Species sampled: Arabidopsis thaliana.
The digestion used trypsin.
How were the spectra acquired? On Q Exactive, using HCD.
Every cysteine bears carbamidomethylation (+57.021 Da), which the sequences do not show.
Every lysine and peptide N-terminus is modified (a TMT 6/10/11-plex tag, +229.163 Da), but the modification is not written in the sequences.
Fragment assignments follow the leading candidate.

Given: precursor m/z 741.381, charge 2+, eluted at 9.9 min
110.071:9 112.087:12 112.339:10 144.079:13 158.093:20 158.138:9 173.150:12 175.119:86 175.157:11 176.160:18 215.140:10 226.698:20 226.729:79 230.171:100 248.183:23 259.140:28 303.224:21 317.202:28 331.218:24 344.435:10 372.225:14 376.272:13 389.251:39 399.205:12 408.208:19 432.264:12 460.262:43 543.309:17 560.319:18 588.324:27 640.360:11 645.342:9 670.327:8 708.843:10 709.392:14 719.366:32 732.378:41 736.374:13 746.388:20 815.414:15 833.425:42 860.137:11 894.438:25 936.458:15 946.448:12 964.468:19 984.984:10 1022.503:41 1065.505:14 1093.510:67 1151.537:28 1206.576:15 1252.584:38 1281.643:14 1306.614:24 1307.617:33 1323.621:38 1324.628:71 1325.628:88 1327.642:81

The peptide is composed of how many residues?
The peptide is 11 residues long.

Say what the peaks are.
  230.171 whole tag
  175.119 y1
  1093.510 b8
  460.262 b2
  833.425 b6
  732.378 precursor-18^2+
  1022.503 y9
  389.251 y3
  1307.617 b10
  259.140 y2-17
  1151.537 y10
  588.324 b3
  894.438 y8
  331.218 b1
  303.224 a1
  158.093 y1-17
  746.388 b5
  964.468 b7
  560.319 a3
  936.458 a7
  1206.576 b9
  815.414 b6-18
  372.225 y3-17
  1065.505 a8
  736.374 y6
  946.448 b7-18
  112.087 R-17 immonium
  432.264 a2
  215.140 internal LT
  645.342 b4

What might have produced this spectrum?
TEQGTSMELTR [almost certain, 99%]

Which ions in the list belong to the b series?
b1, b2, b3, b4, b5, b6, b7, b8, b9 and b10.

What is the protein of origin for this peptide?
Protein REDUCED CHLOROPLAST COVERAGE 1 (REC1, F4HS99), residues 1436 to 1446 (shared; other genes: 4).

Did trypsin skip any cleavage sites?
No, none.

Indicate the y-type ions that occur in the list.
y1, y3, y6, y8, y9 and y10.